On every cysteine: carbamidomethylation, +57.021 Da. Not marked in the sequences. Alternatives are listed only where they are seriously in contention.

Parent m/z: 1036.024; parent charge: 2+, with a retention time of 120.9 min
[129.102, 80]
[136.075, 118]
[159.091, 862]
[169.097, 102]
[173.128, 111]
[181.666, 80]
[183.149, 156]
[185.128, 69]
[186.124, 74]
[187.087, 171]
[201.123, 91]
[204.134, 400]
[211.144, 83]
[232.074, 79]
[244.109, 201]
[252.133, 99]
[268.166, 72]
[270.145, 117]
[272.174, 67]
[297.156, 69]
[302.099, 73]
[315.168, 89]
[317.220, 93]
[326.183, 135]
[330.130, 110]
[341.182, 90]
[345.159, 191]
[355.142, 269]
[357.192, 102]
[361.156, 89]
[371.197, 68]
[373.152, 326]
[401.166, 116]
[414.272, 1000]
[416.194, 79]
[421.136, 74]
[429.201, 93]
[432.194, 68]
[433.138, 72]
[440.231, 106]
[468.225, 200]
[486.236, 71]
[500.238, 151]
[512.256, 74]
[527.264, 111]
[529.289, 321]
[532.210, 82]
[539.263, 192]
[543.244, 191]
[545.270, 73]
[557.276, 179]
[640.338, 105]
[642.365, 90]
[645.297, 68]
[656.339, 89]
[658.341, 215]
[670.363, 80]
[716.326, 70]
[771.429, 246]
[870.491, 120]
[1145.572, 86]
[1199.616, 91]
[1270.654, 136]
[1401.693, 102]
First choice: EGWLALMADDVVIEDPIGK (99%)
Mods: none; Chemical formula: C93H147N21O30S; Calculated monoisotopic mass: 2070.0343 Da; Cleavages seen: 12 of 18; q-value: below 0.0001; Neutral mass: 2070.033 Da; Residues whose order the peaks leave open: E1-W3, D9-V11, E14-D15, G18-K19
Ions assigned:
[129.102, 80] = y1-H2O
[136.075, 118] = ?
[159.091, 862] = immonium W
[169.097, 102] = ?
[173.128, 111] = ?
[181.666, 80] = ?
[183.149, 156] = int PI-CO
[185.128, 69] = int LA
[186.124, 74] = y2-H2O
[187.087, 171] = ?
[201.123, 91] = ?
[204.134, 400] = y2
[211.144, 83] = int PI
[232.074, 79] = ?
[244.109, 201] = int GW
[252.133, 99] = ?
[268.166, 72] = int PIG
[270.145, 117] = ?
[272.174, 67] = ?
[297.156, 69] = ?
[302.099, 73] = int ADD
[315.168, 89] = ?
[317.220, 93] = y3
[326.183, 135] = ?
[330.130, 110] = int DDV
[341.182, 90] = ?
[345.159, 191] = a3
[355.142, 269] = b3-H2O
[357.192, 102] = int GWL
[361.156, 89] = ?
[371.197, 68] = ?
[373.152, 326] = b3
[401.166, 116] = int ADDV
[414.272, 1000] = y4
[416.194, 79] = ?
[421.136, 74] = ?
[429.201, 93] = int DDVV
[432.194, 68] = ?
[433.138, 72] = int MADD
[440.231, 106] = ?
[468.225, 200] = b4-H2O
[486.236, 71] = b4
[500.238, 151] = ?
[512.256, 74] = ?
[527.264, 111] = ?
[529.289, 321] = ?
[532.210, 82] = ?
[539.263, 192] = b5-H2O
[543.244, 191] = ?
[545.270, 73] = ?
[557.276, 179] = b5
[640.338, 105] = y6-H2O
[642.365, 90] = a6
[645.297, 68] = ?
[656.339, 89] = ?
[658.341, 215] = y6
[670.363, 80] = b6
[716.326, 70] = ?
[771.429, 246] = y7
[870.491, 120] = y8
[1145.572, 86] = ?
[1199.616, 91] = y11
[1270.654, 136] = y12
[1401.693, 102] = y13

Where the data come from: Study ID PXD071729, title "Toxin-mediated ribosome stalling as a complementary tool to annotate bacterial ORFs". The sample originates from Mycobacterium tuberculosis H37Rv. The protein sample was treated with trypsin for digestion. Instrument = Orbitrap Eclipse.